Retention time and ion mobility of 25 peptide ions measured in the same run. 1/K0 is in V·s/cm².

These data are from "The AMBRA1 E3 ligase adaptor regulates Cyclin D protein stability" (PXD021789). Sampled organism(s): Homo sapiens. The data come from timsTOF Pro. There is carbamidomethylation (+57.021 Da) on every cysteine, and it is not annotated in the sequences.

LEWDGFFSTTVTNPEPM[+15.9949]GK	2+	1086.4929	28.1	1.236
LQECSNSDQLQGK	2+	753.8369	5.9	1.011
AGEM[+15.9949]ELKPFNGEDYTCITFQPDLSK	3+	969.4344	25.0	1.032
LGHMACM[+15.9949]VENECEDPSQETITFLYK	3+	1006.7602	23.0	1.045
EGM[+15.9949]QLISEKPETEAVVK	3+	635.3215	14.4	0.906
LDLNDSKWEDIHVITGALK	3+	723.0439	26.1	0.981
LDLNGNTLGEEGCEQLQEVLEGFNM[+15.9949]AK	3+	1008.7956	35.3	1.064
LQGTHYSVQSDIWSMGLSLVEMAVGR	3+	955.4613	44.5	1.062
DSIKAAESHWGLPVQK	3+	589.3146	20.2	0.929
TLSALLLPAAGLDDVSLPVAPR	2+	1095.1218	36.4	1.246
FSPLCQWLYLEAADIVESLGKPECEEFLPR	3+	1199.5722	46.9	1.187
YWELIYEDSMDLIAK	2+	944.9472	33.9	1.177
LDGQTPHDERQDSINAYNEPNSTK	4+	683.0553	9.8	0.891
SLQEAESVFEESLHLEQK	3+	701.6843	15.9	0.939
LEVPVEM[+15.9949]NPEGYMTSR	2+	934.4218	20.7	1.115
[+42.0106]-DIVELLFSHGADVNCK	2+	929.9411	27.2	1.149
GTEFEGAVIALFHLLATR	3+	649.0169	44.6	0.953
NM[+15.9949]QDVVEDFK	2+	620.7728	13.5	0.933
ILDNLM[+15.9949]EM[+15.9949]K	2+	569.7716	11.9	0.879
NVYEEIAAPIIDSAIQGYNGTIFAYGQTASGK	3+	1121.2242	39.1	1.128
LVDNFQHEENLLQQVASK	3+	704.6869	23.5	0.895
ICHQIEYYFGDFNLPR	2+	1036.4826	26.9	1.202
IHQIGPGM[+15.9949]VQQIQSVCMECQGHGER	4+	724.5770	16.6	0.961
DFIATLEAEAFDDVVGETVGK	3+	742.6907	42.2	1.015
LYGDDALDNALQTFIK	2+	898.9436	33.3	1.144